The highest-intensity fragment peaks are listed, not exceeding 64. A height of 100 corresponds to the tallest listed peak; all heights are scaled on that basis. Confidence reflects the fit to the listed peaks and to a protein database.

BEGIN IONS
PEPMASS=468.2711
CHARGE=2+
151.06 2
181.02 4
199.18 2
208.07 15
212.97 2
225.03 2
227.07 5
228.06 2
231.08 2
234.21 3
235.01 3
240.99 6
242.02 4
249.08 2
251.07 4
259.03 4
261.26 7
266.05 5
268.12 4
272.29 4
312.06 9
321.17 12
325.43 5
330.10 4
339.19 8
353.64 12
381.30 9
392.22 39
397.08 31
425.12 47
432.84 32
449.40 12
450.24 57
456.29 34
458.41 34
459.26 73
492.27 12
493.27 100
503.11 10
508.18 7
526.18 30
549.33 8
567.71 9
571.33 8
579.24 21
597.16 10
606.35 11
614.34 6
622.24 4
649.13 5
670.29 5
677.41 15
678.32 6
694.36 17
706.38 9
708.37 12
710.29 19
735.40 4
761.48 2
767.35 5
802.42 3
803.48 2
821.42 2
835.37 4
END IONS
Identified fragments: y1 = 151.06; y2 = 208.07; a2 = 231.08; b2-18 = 240.99; b2 = 259.03; b3-18 = 312.06; y3 = 321.17; b3 = 330.10; y7^2 = 339.19; y4 = 392.22; b4-18 = 425.12; parent-18^2 = 459.26; y5 = 493.27; b5-18 = 526.18; b6-18 = 597.16; y6 = 606.35; y7 = 677.41; y7 iso1 = 678.32; b7-18 = 710.29; b8-18 = 767.35
Top hit: EEALTALGK[Label:2H(4)] (prob. 0.99)
PTMs: a SILAC label on K9
Molecular formula: C40H66[2H]4N10O15
Precursor error: +0.4 ppm
Matched intensity: 49%
Bond coverage: 7 of 8
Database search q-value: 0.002
Organism: Homo sapiens
Observed mass: 934.528 Da
Order taken from the database: none

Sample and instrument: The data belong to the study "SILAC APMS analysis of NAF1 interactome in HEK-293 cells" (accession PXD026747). The sample is from Homo sapiens. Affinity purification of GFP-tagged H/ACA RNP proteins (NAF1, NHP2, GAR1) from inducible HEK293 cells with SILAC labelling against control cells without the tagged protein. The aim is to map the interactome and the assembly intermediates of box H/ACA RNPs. Digested with trypsin. Acquired on LTQ Orbitrap Elite. Low-resolution MS/MS; allow 0.5 m/z on fragment masses.